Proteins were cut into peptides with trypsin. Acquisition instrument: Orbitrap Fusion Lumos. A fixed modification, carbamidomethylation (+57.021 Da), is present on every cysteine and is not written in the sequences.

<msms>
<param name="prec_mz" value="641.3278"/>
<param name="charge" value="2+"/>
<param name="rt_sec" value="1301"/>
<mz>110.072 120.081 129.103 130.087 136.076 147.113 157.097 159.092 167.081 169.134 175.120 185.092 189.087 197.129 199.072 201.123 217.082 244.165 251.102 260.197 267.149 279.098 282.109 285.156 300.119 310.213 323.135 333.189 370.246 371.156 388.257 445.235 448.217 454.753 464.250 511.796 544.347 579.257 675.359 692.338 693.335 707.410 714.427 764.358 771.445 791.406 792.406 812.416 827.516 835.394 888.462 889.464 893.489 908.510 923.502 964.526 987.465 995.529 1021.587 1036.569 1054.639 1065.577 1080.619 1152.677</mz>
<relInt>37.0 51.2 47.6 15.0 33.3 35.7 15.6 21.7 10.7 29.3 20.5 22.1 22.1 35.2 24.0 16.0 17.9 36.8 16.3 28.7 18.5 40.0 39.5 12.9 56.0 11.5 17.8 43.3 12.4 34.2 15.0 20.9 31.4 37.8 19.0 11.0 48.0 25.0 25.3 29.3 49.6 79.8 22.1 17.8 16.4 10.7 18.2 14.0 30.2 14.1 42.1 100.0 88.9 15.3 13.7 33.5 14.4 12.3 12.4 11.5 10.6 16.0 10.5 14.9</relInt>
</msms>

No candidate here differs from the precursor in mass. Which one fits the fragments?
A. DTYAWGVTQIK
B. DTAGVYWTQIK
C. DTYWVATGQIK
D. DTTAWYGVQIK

Option D. Number of matched b and y ions: 5 for A, 5 for B, 5 for C and 9 for D.

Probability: 0.99
Ion assignments:
129.103  y1-H2O
130.087  y1-NH3
136.076  immonium Y
147.113  y1
159.092  immonium W
189.087  a2
199.072  b2-H2O
217.082  b2
260.197  y2
285.156  int GVQ
300.119  b3-H2O
370.246  y3-H2O
371.156  b4-H2O
388.257  y3
544.347  y5
707.410  y6
893.489  y7
964.526  y8
1065.577  y9
Likely interfering peptide: YDIPVIMDSAR, 2+, precursor 640.32. Ions: y1 175.120, b2 279.098, y3 333.189, y4 448.217, y5 579.257, y6 692.338, y7 791.406, y8 888.462